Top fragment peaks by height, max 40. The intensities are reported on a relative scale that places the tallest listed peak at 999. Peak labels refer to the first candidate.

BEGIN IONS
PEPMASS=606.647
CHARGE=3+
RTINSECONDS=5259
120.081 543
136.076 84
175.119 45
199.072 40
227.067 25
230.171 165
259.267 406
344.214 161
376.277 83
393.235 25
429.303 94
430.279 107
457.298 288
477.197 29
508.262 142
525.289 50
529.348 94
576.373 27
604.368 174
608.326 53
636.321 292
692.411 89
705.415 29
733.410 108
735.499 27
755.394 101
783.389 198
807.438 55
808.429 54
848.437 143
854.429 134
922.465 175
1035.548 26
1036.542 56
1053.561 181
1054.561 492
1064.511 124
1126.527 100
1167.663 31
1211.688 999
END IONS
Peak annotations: 175.12 is y1 +R, 430.28 is y4 +ALA, 529.35 is y5 +V, 692.41 is y6 +Y, 807.44 is y7 +D, 922.47 is y8 +D, 1035.55 is y9 +I, 393.24 is b1 +(tmt)-Y, 508.26 is b2 +D, 636.32 is b3 +Q, 783.39 is b4 +F, 1126.53 is b7 +IDD, 608.33 is a3, 755.39 is a4, 120.08 is F immonium, 136.08 is Y immonium, 230.17 is tag ion
Interpretation: (tmt)-YDQFIDDYVALAR
Posterior probability: 99%
Theoretical neutral mass: 1816.9199 Da
Explained intensity: 38%
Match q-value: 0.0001
Source protein: NAD-dependent malic enzyme 3 (malS, O34389)
Measured neutral mass: 1816.919 Da

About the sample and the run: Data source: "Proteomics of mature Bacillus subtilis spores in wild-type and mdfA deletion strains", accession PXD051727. Taxonomy: Bacillus subtilis PY79. The sample: strain: PY79; material: mature spores; extract: high pH reversed-phase peptide fraction; fraction: 4. Protein cleavage by trypsin. Run on Orbitrap Fusion.